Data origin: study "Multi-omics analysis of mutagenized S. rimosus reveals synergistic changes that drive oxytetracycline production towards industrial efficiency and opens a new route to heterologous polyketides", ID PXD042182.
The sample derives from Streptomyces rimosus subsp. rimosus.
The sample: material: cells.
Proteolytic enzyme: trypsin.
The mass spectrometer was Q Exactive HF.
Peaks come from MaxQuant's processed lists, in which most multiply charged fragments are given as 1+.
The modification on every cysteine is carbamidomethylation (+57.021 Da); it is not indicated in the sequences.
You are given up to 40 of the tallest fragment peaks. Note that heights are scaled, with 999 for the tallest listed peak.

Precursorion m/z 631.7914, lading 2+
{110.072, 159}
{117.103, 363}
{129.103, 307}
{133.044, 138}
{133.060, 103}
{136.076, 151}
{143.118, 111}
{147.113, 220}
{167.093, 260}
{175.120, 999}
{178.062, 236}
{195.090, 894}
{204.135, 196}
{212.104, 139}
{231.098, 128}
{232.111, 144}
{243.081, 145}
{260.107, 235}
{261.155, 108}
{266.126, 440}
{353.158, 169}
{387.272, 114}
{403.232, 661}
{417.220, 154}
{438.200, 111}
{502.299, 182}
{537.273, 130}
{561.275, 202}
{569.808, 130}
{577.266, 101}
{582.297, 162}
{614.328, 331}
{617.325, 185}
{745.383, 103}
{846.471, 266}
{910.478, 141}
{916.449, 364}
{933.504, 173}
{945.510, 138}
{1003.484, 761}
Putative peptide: VCSGNQDVIDR
Reliability: 0.99
Modifications: only the fixed ones | Molecular formula: C49H83N17O20S | Mass error: -3.0 ppm | Protein: Pyrroline-5-carboxylate reductase (proC2, A0ABY3Z1G9) | Protein positions: 62-72 | Precursor neutral mass: 1261.568 Da | Residues the ladder does not order: V1-C2, G4-N5, I9-D10
Peak labels:
133.044 C(cam) immonium
175.120 y1
232.111 a2
260.107 b2
403.232 y3
502.299 y4
617.325 y5
745.383 y6
916.449 y8
1003.484 y9